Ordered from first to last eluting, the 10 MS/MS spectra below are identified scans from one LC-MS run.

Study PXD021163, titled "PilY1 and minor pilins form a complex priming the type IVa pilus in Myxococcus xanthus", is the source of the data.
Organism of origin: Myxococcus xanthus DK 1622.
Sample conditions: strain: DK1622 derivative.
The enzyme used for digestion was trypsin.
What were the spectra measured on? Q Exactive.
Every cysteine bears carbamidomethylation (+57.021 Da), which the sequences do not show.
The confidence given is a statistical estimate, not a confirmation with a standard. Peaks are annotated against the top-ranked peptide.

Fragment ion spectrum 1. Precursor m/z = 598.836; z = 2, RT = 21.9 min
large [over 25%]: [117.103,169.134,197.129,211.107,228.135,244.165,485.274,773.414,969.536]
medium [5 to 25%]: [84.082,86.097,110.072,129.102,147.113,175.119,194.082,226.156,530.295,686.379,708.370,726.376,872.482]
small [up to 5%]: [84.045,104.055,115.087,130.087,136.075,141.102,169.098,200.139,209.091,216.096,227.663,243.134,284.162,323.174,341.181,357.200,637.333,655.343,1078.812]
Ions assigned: y(1) +K (147.113), y(2) +P (244.165), y(6) (530.295), y(8) +GV (686.379), y(9) +S (773.414), y(10) +V (872.482), y(11) +P (969.536), y(11)++ (485.274), b(2) +VQ (228.135), y(1)-H2O (129.102), y(1)-NH3 (130.087), y(2)-H2O (226.156), b(2)-NH3 (211.107), a(2) (200.139), internal AP-CO (141.102), internal AP (169.098), internal PV-CO (169.134), internal PV (197.129), internal GGT (216.096), internal PVS (284.162), internal PVSG (341.181), imm Q-NH3 (84.045), imm K-NH3 (84.082)
Best hit: VQPVSGVGGTAPK - 0.99
PTMs: none | Chemical formula: C52H89N15O17 | Theoretical neutral mass: 1195.6561 Da | Matched intensity: 76% | Protein: Type II/IV secretion system protein (MXAN_2658, Q1D8Z6) | Residues: 2-14

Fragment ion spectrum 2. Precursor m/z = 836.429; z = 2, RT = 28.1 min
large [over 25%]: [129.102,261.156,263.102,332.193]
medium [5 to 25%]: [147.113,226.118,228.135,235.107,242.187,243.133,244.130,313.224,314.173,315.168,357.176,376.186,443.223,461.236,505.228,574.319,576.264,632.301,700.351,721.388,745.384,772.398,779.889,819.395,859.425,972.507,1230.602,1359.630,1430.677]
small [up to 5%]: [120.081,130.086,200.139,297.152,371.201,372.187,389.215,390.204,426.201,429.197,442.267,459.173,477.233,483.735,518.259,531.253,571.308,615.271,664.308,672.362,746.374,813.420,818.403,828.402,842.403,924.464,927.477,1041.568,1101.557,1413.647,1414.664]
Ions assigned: y(1) +K (147.113), y(2) +N (261.156), y(3) +Q (389.215), y(4) +E (518.259), y(5) +N (632.301), y(6) +I (745.384), y(7) +N (859.425), y(8) +I (972.507), y(9) +E (1101.557), y(10) +E (1230.602), y(11) +E (1359.630), y(12) +A (1430.677), y(13)++ +K (779.889), b(2) +IK (242.187), b(3) +A (313.224), b(4) +E (442.267), b(5) +E (571.308), b(6) +E (700.351), b(8) +IN (927.477), y(1)-H2O (129.102), y(1)-NH3 (130.086), y(2)-NH3 (244.130), y(3)-H2O (371.201), y(3)-NH3 (372.187), y(5)-NH3 (615.271), y(7)-NH3 (842.403), y(12)-NH3 (1413.647), internal EIN (357.176), internal AEEE (459.173)
Best hit: IKAEEEININEQNK - 0.99
PTMs: none | Chemical formula: C70H118N20O27 | Theoretical neutral mass: 1670.8475 Da | Matched intensity: 56% | Protein: Inner membrane protein YqiK (MXAN_3571, Q1D6G2) | Residues: 283-296

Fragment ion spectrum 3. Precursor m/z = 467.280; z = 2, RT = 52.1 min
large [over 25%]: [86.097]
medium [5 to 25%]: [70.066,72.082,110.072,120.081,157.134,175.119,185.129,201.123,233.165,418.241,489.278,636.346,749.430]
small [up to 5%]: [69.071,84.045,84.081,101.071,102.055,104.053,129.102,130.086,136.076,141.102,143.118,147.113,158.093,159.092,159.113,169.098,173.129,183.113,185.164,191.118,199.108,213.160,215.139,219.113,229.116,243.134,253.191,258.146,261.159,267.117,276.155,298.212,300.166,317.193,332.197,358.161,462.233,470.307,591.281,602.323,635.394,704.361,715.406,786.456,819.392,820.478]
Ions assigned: y(1) +R (175.119), y(3) +AA (317.193), y(4) +T (418.241), y(5) +A (489.278), y(6) +F (636.346), y(7) +L (749.430), b(2) +IA (185.129), b(3) +L (298.212), y(1)-NH3 (158.093), y(3)-NH3 (300.166), a(2) (157.134), internal FA-CO (191.118), internal FA (219.113), internal LF-CO (233.165), internal LF (261.159), internal ALF (332.197), imm L/I (86.097), imm F (120.081)
Best hit: IALFATAAR - 0.99
PTMs: none | Chemical formula: C43H72N12O11 | Theoretical neutral mass: 932.5444 Da | Matched intensity: 65% | Protein: THUMP domain/methyltransferase domain protein (MXAN_1458, Q1DCA8) | Residues: 20-28
Apparently also in the isolation window: LDLEWEK/2 at m/z 466.74, with y(1) (147.113), b(2) (229.116), y(2) (276.155), y(3) (462.233), y(4) (591.281), y(5) (704.361), y(6) (819.392)

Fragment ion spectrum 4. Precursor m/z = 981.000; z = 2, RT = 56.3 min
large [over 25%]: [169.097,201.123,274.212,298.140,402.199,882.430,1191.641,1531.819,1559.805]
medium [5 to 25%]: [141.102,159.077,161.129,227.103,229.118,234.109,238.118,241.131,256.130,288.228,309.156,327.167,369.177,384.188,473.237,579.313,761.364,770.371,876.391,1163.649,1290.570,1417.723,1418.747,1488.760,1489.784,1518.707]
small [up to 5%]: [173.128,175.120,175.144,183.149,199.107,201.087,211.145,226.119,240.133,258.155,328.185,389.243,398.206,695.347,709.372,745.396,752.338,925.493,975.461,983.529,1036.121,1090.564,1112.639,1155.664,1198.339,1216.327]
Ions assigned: y(3) +SAG (234.109), y(5) +PA (402.199), y(6) +A (473.237), y(9) +PEA (770.371), b(2) +TR (258.155), b(8) (882.430), b(11) +VPL (1191.641), b(13) +PE (1417.723), b(13)++ (709.372), b(14) +A (1488.760), b(15) +A (1559.805), y(5)-H2O (384.188), b(2)-NH3 (241.131), a(11) (1163.649), a(15) (1531.819), internal AP-CO (141.102), internal AS (159.077), internal AP (169.097), internal PL-CO (183.149), internal PE-CO (199.107), internal EA (201.087), internal PL (211.145), internal PE (227.103), internal PAS-H2O (238.118), internal AAP (240.133), internal PAS (256.130), internal PEA (298.140), internal APAS (327.167), internal PEAA (369.177), internal PLPEAA (579.313)
Best hit: TRPPVSEDVPLPEAAPASAG - 0.90
PTMs: none | Chemical formula: C85H137N23O30 | Theoretical neutral mass: 1959.9902 Da | Matched intensity: 68% | Protein: Bacterial lipid A biosynthesis acyltransferase (MXAN_1057, Q1DDF5) | Residues: 298-317

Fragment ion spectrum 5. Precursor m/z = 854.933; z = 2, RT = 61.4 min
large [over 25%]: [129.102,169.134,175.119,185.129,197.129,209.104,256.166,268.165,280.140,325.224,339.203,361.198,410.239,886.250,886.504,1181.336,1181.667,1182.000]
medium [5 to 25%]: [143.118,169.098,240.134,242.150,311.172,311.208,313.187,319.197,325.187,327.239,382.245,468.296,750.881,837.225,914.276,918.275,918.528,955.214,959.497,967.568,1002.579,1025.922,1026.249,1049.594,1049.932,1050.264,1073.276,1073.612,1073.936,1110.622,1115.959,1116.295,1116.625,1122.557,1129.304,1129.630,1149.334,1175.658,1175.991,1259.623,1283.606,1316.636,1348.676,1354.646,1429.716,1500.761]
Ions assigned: y(1) +R (175.119), y(2) +W (361.198), y(8) (959.497), y(9) +Y (1122.557), y(10) +H (1259.623), y(11) +G (1316.636), y(12) +L (1429.716), y(13) +A (1500.761), y(13)++ (750.881), b(2) +AH (209.104), b(3) +A (280.140), b(13) (1348.676)
Best hit: AHALGHYEALLGDWR - 0.99
PTMs: none | Chemical formula: C78H113N23O21 | Theoretical neutral mass: 1707.8481 Da | Matched intensity: 19% | Protein: Peptidase, M16 (Pitrilysin) family (MXAN_3712, Q1D625) | Residues: 381-395

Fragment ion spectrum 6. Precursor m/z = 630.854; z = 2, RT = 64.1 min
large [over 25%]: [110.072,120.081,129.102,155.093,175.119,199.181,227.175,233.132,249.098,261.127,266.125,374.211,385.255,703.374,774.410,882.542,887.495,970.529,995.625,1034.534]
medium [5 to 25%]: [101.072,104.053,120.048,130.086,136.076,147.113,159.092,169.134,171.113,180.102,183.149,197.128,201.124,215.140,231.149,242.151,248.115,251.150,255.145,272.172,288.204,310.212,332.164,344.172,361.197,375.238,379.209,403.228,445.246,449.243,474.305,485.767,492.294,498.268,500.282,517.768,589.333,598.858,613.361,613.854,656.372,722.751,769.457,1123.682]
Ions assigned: y(1) +R (175.119), y(2) +L (288.204), y(3) +S (375.238), y(4) +V (474.305), y(5) +D (589.333), y(6) +N (703.374), y(7) +A (774.410), y(8) +L (887.495), y(9) +M[Oxidation] (1034.534), y(9)++ (517.768), b(2) +LL (227.175), b(3) +M[Oxidation] (374.211), y(9)-CH4SO (970.529), y(9)-CH4SO++ (485.767), b(3)-CH4SO (310.212), a(2) (199.181), p-CH4SO++ (598.858), internal M[Oxidation]LA (332.164), internal LM[Oxidation]LA (445.246), imm M (104.053)
Best hit: LLM[Oxidation]LANDVSLR - 0.99
PTMs: oxidation on M3 | Chemical formula: C54H97N15O17S | Theoretical neutral mass: 1259.6908 Da | Matched intensity: 40% | Protein: Fumarylacetoacetate hydrolase (MXAN_6349, Q1CYQ0) | Residues: 164-174

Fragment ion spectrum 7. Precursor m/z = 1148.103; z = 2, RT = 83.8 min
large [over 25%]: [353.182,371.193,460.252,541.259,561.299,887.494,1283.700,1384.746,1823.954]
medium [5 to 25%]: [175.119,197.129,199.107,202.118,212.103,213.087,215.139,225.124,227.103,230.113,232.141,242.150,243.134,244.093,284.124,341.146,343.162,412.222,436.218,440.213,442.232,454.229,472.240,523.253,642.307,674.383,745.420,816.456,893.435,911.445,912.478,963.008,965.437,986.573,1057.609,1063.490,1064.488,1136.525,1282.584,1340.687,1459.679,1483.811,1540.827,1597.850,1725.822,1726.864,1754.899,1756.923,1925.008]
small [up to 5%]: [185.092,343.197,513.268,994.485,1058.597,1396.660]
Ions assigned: y(1) +R (175.119), y(4) +PST (460.252), y(5) +T (561.299), y(6) +L (674.383), y(7) +A (745.420), y(8) +A (816.456), y(9) +A (887.494), y(10) +V (986.573), y(11) +A (1057.609), y(13) +PE (1283.700), y(14) +T (1384.746), y(15) +V (1483.811), y(16) +G (1540.827), y(17) +G (1597.850), y(19) +PE (1823.954), y(19)++ (912.478), y(20) +T (1925.008), y(20)++ (963.008), b(2) +EI (243.134), b(3) +Q (371.193), b(4) +T (472.240), b(9) (911.445), b(2)-H2O (225.124), b(3)-H2O (353.182), b(4)-H2O (454.229), b(9)-H2O (893.435), b(10)-H2O (994.485), a(2) (215.139), a(3) (343.197), internal PS (185.092), internal TP (199.107), internal QT-CO (202.118), internal QT-H2O (212.103), internal PE (227.103), internal QT (230.113), internal IQ (242.150), internal EGG (244.093), internal PEG (284.124), internal PEGG (341.146), internal EGGV (343.162), internal PEGGV (440.213), internal PEGGVT (541.259)
Best hit: EIQTPEGGVTPEAVAAALTPSTR - 0.90
PTMs: none | Chemical formula: C98H163N27O36 | Theoretical neutral mass: 2294.1754 Da | Matched intensity: 83% | Protein: Aminotransferase, class V (MXAN_1570, Q1DC01) | Residues: 129-151

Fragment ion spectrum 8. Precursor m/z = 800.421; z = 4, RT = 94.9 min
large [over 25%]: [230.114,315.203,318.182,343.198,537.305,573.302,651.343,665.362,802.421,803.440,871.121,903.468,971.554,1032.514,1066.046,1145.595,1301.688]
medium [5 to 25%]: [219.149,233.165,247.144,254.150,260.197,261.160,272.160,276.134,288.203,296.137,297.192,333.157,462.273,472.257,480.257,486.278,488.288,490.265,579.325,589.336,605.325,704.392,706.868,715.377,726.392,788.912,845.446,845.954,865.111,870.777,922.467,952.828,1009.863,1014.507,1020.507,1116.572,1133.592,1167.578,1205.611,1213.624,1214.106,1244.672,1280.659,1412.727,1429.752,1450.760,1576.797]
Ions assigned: y(2) +LK (260.197), y(5) +GGY (537.305), y(6) +Q (665.362), y(7) +H (802.421), y(8) +T (903.468), y(9) +E (1032.514), y(10) +L (1145.595), y(10)++ (573.302), y(11) +V (1244.672), y(12) +G (1301.688), y(12)++ (651.343), y(13) +Q (1429.752), y(13)++ (715.377), y(14)++ +F (788.912), y(15)++ +L (845.446), y(19)++ (1066.046), y(20)++ +T (1116.572), y(24)+++ (870.777), y(26)+++ +FV (952.828), b(3) +ATG (230.114), b(4) +L (343.198), b(5) +F (490.265), b(6) +V (589.336), y(4)-H2O (462.273), y(9)-H2O (1014.507), y(13)-NH3 (1412.727), y(13)-NH3++ (706.868), b(5)-H2O (472.257), a(4) (315.203), internal FV-CO (219.149), internal LF-CO (233.165), internal FV (247.144), internal TGL-H2O (254.150), internal LF (261.160), internal TGL (272.160), internal FQ (276.134), internal GHT (296.137), internal GLF (318.182), internal FQG (333.157), y(15)++ 13C (845.954)
Best hit: ATGLFVAIGHTPNTELFQGVLETHQGGYLK - 0.99
PTMs: none | Chemical formula: C146H224N38O43 | Theoretical neutral mass: 3197.6509 Da | Matched intensity: 70% | Protein: Thioredoxin reductase (trxB, Q1DAY1) | Residues: 241-270

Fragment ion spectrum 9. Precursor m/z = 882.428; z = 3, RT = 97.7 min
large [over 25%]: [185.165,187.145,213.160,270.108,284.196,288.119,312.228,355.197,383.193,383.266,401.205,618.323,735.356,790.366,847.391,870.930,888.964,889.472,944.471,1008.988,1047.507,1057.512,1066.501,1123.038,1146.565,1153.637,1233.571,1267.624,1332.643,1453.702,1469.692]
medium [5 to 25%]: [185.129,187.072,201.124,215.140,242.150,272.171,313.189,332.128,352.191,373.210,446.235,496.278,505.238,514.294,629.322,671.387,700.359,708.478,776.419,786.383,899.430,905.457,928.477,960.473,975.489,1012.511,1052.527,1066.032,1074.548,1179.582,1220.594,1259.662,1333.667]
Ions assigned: y(5) (505.238), y(6) +L (618.323), y(8) +GD (790.366), y(9) +G (847.391), y(10) +L (960.473), y(11) +S (1047.507), y(13) +GE (1233.571), y(14) +V (1332.643), y(15) +H (1469.692), y(18)++ +GLT (870.930), y(19)++ +F (944.471), y(20)++ +E (1008.988), y(21)++ +D (1066.501), y(22)++ +L (1123.038), y(23)++ +L (1179.582), b(2) +AD (187.072), b(3) +T (288.119), b(4) +L (401.205), b(5) +L (514.294), b(6) +D (629.322), b(14)++ (735.356), b(3)-H2O (270.108), b(4)-H2O (383.193), b(5)-H2O (496.278), b(10)-H2O (1057.512), a(4) (373.210), internal TL-CO (187.145), internal SL (201.124), internal TL (215.140)
Best hit: ADTLLDEFGLTHVGESLGGDLSGGER - 0.99
PTMs: none | Chemical formula: C112H177N31O43 | Theoretical neutral mass: 2644.2617 Da | Matched intensity: 56% | Protein: Lipopolysaccharide export system ATP-binding protein LptB (MXAN_1060, Q1DDF2) | Residues: 120-145

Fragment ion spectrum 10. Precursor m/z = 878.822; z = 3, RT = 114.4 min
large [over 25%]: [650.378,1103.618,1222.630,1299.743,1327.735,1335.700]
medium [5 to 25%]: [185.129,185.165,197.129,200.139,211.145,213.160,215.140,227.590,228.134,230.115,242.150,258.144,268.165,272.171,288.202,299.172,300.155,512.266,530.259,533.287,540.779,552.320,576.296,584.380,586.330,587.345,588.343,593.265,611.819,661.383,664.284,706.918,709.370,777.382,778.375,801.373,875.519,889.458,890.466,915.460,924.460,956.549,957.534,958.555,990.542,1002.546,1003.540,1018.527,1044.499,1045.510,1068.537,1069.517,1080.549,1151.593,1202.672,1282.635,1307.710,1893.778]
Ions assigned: y(2) +LR (288.202), y(4) +NM (533.287), y(5) +K (661.383), y(7) +TL (875.519), y(8) +D (990.542), y(9) +I (1103.618), y(9)++ (552.320), y(11) +PV (1299.743), y(11)++ (650.378), y(12)++ +L (706.918), b(5) (709.370), b(7) +TN (924.460), b(8)++ +V (512.266), b(9) +G (1080.549), b(9)++ (540.779), b(10) +A (1151.593), b(10)++ (576.296), b(11) +A (1222.630), b(11)++ (611.819), b(12) +L (1335.700), a(12) (1307.710), internal AL (185.129), internal VI-CO (185.165), internal PV (197.129), internal LP (211.145), internal VI (213.160), internal TL (215.140), internal VGA (228.134), internal VGAA (299.172)
Best hit: RFLYETNVGAALPVIDTLKNMLR - 0.99
PTMs: none | Chemical formula: C119H196N32O33S | Theoretical neutral mass: 2633.4363 Da | Matched intensity: 61% | Protein: Aspartate kinase/homoserine dehydrogenase (MXAN_2278, Q1DA24) | Residues: 603-625